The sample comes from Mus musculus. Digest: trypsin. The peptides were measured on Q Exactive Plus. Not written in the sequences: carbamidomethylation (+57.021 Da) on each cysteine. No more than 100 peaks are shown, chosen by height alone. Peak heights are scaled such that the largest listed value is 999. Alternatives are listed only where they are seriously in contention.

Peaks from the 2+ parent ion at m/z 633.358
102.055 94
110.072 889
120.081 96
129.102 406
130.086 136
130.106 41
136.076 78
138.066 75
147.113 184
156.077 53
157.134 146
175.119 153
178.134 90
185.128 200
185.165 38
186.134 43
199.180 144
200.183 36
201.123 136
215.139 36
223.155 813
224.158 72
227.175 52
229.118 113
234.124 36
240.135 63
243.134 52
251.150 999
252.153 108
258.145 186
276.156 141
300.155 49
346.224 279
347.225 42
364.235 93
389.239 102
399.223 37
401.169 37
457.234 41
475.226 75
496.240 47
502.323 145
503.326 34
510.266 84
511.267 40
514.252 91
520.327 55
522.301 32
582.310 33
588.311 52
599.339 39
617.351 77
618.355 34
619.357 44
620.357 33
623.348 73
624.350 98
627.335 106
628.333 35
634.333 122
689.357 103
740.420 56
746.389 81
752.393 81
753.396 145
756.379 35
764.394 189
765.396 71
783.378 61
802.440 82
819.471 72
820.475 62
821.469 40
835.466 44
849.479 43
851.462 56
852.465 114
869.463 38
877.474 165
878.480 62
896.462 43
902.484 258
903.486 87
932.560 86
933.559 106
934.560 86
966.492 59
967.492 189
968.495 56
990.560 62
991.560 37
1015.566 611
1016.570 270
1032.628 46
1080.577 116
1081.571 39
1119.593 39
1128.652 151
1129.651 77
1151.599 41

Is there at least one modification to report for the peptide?
Yes, the peptide bears deamidation on Q10.

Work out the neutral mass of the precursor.
A neutral mass of 1264.701 Da follows from (m/z − 1.00728) × 2.

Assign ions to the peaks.
147.113: y1 | 276.156: y2 | 389.239: y3 | 502.323: y4 | 617.351: y5 | 746.389: y6 | 902.484: y8 | 1015.566: y9 | 1128.652: y10 | 251.150: b2 | 364.235: b3 | 520.327: b5 | 764.394: b7 | 877.474: b8 | 990.560: b9 | 1119.593: b10 | 129.102: y1-H2O | 130.086: y1-NH3 | 258.145: y2-H2O | 599.339: y5-H2O | 346.224: b3-H2O | 223.155: a2 | 849.479: a8 | 624.350: prec-H2O^2 | 199.180: int(LL-CO) | 201.123: int(VE-CO) | 215.139: int(LQ(deam)-CO) | 227.175: int(LL) | 229.118: int(VE) | 243.134: int(LQ(deam)) | 399.223: int(LGVE) | 401.169: int(GVED) | 102.055: immonium E | 110.072: immonium H | 130.106: y1-H2O isotope | 200.183: int(LL-CO) isotope | 224.158: a2 isotope | 252.153: b2 isotope | 347.225: b3-H2O isotope | 503.326: y4 isotope | 618.355: y5 isotope | 765.396: b7 isotope | 878.480: b8 isotope | 903.486: y8 isotope | 991.560: b9 isotope | 1016.570: y9 isotope | 1129.651: y10 isotope

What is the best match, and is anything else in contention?
HLLGVEDLLQ(deam)K
Est. probability: 99%

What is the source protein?
Spectrin beta chain, non-erythrocytic 1 (Sptbn1, Q62261), residues 559 to 569.

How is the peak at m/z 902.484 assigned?
The ion y8 accounts for m/z 902.484: the last 8 residues (GVEDLLQK), charge 1+.

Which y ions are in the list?
y1, y2, y3, y4, y5, y6, y8, y9 and y10.